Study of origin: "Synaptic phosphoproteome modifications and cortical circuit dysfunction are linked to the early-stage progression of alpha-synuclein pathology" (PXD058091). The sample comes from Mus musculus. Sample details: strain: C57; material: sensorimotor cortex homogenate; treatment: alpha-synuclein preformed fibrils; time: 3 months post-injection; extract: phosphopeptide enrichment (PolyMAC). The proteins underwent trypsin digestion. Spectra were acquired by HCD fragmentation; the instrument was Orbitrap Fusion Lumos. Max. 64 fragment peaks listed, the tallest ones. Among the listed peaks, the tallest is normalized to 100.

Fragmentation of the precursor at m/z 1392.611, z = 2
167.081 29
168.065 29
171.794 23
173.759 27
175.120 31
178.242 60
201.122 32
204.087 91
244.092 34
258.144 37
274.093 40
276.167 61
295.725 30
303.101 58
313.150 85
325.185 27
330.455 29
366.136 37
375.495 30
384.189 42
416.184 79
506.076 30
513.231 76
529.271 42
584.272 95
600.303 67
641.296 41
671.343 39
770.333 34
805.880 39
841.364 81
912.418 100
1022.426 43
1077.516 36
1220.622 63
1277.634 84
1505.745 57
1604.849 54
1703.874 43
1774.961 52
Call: [Acetyl]-MELLAAAFSAAC[Carbamidomethyl]AVDHDSSTSESDTR
ID confidence: probable, 90%
Runners-up: none in contention
Intensity explained: 19%
Bond coverage: 7 of 25
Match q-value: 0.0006
Protein: Isoform 2 of Ephexin-1 (Ngef, Q8CHT1-2)
Position in protein: 1-26
Species: Mus musculus
Measured neutral mass: 2783.207 Da
Order not fixed by the main ion series: M1-E2, A7-D24
Peak assignments: y1 (175.12), y2 (276.17), b2 (303.10), b3 (416.18), b4 (529.27), b5 (600.30), b6 (671.34)